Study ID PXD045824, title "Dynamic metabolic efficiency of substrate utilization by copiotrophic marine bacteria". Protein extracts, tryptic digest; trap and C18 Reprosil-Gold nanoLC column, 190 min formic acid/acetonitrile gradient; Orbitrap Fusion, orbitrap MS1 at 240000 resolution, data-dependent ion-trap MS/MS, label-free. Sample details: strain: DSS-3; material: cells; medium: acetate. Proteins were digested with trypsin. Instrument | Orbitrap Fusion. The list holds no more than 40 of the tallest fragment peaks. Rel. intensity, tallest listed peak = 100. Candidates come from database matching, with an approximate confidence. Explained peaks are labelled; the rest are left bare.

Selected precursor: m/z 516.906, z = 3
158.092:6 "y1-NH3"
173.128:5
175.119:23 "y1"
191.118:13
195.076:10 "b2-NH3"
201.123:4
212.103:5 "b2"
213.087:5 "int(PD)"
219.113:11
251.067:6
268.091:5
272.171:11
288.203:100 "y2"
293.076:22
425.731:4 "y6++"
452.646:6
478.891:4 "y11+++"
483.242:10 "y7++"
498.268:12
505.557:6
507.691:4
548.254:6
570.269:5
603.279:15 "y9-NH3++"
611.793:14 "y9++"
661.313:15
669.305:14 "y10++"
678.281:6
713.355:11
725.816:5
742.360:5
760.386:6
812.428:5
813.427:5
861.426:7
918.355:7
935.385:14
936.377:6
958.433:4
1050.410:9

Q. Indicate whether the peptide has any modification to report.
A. Modifications to report: none.

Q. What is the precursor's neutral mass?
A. It comes to 1547.696 Da, via (m/z − 1.00728) × 3.

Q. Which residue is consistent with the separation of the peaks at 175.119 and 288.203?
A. Subtraction gives 113.084, which matches the residue mass of leucine or isoleucine (L/I) (113.084).

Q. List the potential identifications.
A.
* NPDQEDRYQDLR	99%